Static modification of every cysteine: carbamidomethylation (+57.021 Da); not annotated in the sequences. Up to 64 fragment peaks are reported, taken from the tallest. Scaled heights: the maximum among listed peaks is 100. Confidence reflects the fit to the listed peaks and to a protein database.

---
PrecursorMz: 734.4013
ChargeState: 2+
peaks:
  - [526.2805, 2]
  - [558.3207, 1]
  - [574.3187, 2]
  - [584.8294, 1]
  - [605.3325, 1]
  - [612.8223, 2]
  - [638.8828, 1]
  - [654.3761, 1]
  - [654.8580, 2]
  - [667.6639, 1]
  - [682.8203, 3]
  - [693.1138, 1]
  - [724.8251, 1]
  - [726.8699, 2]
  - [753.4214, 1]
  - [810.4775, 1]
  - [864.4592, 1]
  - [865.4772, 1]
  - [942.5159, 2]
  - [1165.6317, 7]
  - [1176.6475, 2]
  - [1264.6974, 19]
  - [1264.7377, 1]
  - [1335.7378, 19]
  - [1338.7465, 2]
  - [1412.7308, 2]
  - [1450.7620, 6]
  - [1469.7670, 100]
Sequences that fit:
* YKPHPQISK(hib)VAN - 90%
Calculated monoisotopic mass: 1466.7882 Da | Mass error: -0.1 ppm | Matched intensity: 29% | Backbone bonds with an ion: 6 of 11 | Source protein: Phosphatidylinositol-3-phosphatase SAC1 (Sacm1l, Q9EP69) | Measured neutral mass: 1466.788 Da | Termini: one end was not made by the enzyme | Order not shown by the fragments: Y1-K2, P3-H4, P5-I7, S8-K9
Assigned peaks: 526.28 [b4], 574.32 [b9-H2O++], 864.46 [b7], 942.52 [y8], 1165.63 [b9], 1176.65 [y10], 1264.70 [b10], 1335.74 [b11]

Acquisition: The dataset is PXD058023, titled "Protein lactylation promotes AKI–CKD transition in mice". The sample under study is from Mus musculus. Enzyme: trypsin. Data were collected on timsTOF Pro. Where isotope peaks gave a fragment's charge, it was converted to its singly charged m/z.